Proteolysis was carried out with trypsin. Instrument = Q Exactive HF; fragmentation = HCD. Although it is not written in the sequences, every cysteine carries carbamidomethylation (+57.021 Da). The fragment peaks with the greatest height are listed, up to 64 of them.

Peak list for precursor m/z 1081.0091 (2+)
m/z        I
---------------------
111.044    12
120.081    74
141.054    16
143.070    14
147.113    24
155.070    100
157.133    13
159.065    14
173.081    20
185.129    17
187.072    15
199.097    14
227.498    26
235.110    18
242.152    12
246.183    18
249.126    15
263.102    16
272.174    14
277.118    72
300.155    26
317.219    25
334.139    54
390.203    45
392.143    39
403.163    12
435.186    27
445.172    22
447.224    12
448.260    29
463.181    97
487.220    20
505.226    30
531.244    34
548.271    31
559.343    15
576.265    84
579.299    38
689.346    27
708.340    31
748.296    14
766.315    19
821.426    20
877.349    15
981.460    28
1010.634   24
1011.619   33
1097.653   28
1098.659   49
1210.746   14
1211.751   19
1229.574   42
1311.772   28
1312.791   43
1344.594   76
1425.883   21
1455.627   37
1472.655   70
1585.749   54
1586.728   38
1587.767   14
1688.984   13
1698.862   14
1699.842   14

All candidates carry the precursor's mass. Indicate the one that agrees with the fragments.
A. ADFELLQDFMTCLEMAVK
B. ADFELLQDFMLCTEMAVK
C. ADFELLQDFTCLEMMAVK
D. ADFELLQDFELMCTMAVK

C
Totals of matched b and y ions: 13 for A, 13 for B, 17 for C and 13 for D.

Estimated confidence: confident, 99%
Peaks accounted for: b4 at 463.181; b5 at 576.265; y11 at 1344.594; immonium F at 120.081; int FE at 277.118; y12 at 1472.655; y13 at 1585.749; b3 at 334.139; int FEL at 390.203; y10 at 1229.574; int DFE at 392.143; y5 at 579.299; y12-NH3 at 1455.627; y6 at 708.340; a5 at 548.271; int DFEL at 505.226; y4 at 448.260; y8 at 981.460; b6 at 689.346; a4 at 435.186; y3 at 317.219; y1 at 147.113; b4-H2O at 445.172; y7 at 821.426; y2 at 246.183; int DF at 263.102; b2 at 187.072; int FT at 249.126; int CLE at 403.163; int LQ at 242.152